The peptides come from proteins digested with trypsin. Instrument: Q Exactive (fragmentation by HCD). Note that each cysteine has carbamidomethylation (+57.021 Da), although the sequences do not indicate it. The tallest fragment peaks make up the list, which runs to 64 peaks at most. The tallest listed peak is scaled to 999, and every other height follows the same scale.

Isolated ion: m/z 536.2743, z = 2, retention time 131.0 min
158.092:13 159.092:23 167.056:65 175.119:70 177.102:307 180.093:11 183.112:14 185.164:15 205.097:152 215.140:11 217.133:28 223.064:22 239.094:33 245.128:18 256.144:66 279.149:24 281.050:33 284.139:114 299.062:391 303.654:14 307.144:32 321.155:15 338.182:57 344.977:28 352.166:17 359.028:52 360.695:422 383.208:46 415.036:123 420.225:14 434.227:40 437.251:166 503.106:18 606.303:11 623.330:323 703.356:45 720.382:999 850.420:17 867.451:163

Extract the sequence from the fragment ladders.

The precursor is at m/z 536.2743, its charge is 2+, and its neutral mass is 1070.534 Da.

With water plus a proton (19.018) as the starting point, the y ladder from the C-terminus reads:
y1 175.119: +156.101 = R
y2 338.182: +163.063 = Y
y3 437.251: +99.069 = V
y4 623.330: +186.079 = W
y5 720.382: +97.052 = P
y6 867.451: +147.069 = F
Beyond the last y ion, up to the whole peptide (MH+): 204.09 = a gap, perhaps F + G

b ions, from the N-terminus, starting at a proton (1.007):
b2 205.097: +204.090 = a gap, perhaps F + G
b3 352.166: +147.069 = F

The steps fix (204.090 Da)FPWVYR, where a mass stands for residues that they leave open.

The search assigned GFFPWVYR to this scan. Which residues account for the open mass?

Gap 204.090 -> GF (204.090)
Its calculated mass is 1070.534 Da, and the precursor gives 1070.534.

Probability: 99%
Ions assigned:
158.092,y1-NH3+
159.092,W immonium
175.119,y1+
177.102,a2+
205.097,b2+
217.133,int FP-CO
245.128,int FP
256.144,int PW-CO
284.139,int PW
303.654,y4-NH3++
321.155,y2-NH3+
338.182,y2+
352.166,b3+
360.695,y5++
383.208,int PWV
420.225,y3-NH3+
434.227,y6++
437.251,y3+
606.303,y4-NH3+
623.330,y4+
703.356,y5-NH3+
720.382,y5+
850.420,y6-NH3+
867.451,y6+